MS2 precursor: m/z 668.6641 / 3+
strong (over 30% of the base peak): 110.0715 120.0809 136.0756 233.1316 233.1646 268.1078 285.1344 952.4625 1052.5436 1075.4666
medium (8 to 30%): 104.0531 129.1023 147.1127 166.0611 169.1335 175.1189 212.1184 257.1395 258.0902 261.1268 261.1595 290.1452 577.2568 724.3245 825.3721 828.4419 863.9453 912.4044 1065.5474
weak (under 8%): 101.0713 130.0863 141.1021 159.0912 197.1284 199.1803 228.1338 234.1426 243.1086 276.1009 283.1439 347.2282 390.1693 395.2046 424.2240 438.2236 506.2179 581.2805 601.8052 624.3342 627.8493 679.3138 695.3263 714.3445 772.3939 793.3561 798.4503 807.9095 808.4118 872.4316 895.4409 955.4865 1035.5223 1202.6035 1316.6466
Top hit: M(ox)IEAVQNHIGSLNWGYR
Probability correct: 99%
Formula: C88H134N26O26S; Backbone bonds with an ion: 13 of 16; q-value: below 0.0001; From protein: Thioredoxin reductase 1, cytoplasmic (TXNRD1, Q16881); Taxon: Homo sapiens
Ion assignments:
| m/z | ion |
|---|---|
| 101.0713 | immonium Q |
| 104.0531 | immonium M |
| 110.0715 | immonium H |
| 136.0756 | immonium Y |
| 159.0912 | immonium W |
| 175.1189 | y1+ |
| 197.1284 | b2-CH4SO+ |
| 233.1316 | a2+ |
| 261.1268 | b2+ |
| 390.1693 | b3+ |
| 395.2046 | y3+ |
| 581.2805 | y4+ |
| 601.8052 | y10++ |
| 624.3342 | b6-CH4SO+ |
| 695.3263 | y5+ |
| 714.3445 | y12-NH3++ |
| 772.3939 | y13++ |
| 807.9095 | y14++ |
| 808.4118 | y6+ |
| 872.4316 | y15++ |
| 895.4409 | y7+ |
| 952.4625 | y8+ |
| 1065.5474 | y9+ |
| 1202.6035 | y10+ |
| 1316.6466 | y11+ |

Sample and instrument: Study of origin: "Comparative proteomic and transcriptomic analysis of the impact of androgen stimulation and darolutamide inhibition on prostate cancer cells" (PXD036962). organism=Homo sapiens. Experimental condition: strain: VCaP; material: prostate cancer cell line. Cleavage enzyme: trypsin. Instrument used: Q Exactive Plus. Fragmentation used: HCD.